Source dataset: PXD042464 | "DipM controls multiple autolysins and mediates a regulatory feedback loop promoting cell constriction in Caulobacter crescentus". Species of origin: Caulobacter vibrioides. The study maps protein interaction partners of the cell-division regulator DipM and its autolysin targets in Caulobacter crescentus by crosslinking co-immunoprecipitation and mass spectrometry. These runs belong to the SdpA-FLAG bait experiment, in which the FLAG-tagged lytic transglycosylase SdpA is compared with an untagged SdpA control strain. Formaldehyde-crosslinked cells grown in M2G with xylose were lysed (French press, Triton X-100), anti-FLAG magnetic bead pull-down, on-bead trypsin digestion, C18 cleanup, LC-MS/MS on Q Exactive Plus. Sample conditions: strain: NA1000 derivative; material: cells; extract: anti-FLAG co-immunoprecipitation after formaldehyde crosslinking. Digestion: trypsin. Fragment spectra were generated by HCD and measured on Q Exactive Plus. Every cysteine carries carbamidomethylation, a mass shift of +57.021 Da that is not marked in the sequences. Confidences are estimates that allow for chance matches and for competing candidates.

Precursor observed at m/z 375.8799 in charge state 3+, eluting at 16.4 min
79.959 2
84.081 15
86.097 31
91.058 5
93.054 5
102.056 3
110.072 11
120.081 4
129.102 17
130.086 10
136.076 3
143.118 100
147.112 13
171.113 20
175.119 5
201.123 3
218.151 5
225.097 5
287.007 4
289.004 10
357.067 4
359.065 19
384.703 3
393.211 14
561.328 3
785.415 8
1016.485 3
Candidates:
1. AVGISHTELAK | very strong, 99%
Modifications: none | Calculated monoisotopic mass: 1124.6190 Da | Bond coverage: 5 of 10 | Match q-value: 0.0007
Annotated peaks: a2 at 143.118, imm L/I at 86.097, b2 at 171.113, y1-H2O at 129.102, imm K-NH3 at 84.081, y7(2+) at 393.211, y1 at 147.112, imm H at 110.072, y1-NH3 at 130.086, y7 at 785.415, y2 at 218.151, internal SH at 225.097, y5 at 561.328, y2-NH3 at 201.123, imm E at 102.056